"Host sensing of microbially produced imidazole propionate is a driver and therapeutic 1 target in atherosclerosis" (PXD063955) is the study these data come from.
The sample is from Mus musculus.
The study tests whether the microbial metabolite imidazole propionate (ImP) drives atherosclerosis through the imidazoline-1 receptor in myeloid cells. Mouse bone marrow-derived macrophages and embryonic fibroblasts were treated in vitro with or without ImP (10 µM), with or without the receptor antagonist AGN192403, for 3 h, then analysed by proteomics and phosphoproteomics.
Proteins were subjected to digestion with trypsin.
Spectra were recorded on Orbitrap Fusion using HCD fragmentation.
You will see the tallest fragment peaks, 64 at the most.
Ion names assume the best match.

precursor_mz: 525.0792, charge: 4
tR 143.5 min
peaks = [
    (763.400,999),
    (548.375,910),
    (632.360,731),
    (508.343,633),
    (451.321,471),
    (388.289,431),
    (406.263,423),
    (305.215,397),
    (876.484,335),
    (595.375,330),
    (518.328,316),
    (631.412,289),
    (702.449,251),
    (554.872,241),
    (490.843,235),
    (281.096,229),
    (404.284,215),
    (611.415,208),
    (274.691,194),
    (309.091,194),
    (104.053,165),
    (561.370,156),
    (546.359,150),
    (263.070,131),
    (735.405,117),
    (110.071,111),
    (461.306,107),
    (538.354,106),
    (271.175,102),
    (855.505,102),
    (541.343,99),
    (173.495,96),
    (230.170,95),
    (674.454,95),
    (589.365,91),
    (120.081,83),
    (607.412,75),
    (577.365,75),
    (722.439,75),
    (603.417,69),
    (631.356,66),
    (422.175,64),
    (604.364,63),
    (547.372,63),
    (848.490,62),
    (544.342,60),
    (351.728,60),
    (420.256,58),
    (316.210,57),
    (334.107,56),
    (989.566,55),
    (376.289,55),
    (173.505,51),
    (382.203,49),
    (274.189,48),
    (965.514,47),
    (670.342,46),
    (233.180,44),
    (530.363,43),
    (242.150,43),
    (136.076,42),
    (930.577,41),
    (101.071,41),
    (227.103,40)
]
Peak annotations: y(1) +K[TMTpro] = 451.32 | y(2) +P = 548.38 | y(2)(2+) = 274.69 | y(3)(2+) +K[TMTpro] = 490.84 | y(4)(2+) +Q = 554.87 | y(5)(2+) +I = 611.42 | b(1) +[TMTpro]-T = 406.26 | b(3) +PE = 632.36 | b(4) +M = 763.40 | b(5) +I = 876.48 | b(6) +I = 989.57 | y(2)-H2O = 530.36 | y(4)-NH3(2+) = 546.36 | a(3) = 604.36 | a(4) = 735.41 | a(5) = 848.49 | int(PE) = 227.10 | int(IQ) = 242.15 | int(QK[TMTpro]) = 561.37 | int(IQK[TMTpro]) = 674.45 | imm. Q = 101.07 | imm. M = 104.05 | intact tag = 305.22
Sequence: [TMTpro]-TPEMIIQK[TMTpro]PK[TMTpro] (99%)
Calculated monoisotopic mass: 2096.2849 Da
Precursor error: +1.3 ppm
Bonds covered: 8 of 9
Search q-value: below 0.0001
Measured neutral mass: 2096.288 Da
Residues the ladder does not order: P2-E3
Likely also present: [TMTpro]-VNLAM[Oxidation]DVGK[TMTpro], charge 3, m/z 524.31; its peaks: y(2) = 508.34 | b(2) = 518.33 | y(3) = 607.41 | b(3) = 631.41 | b(4) = 702.45 | y(4) = 722.44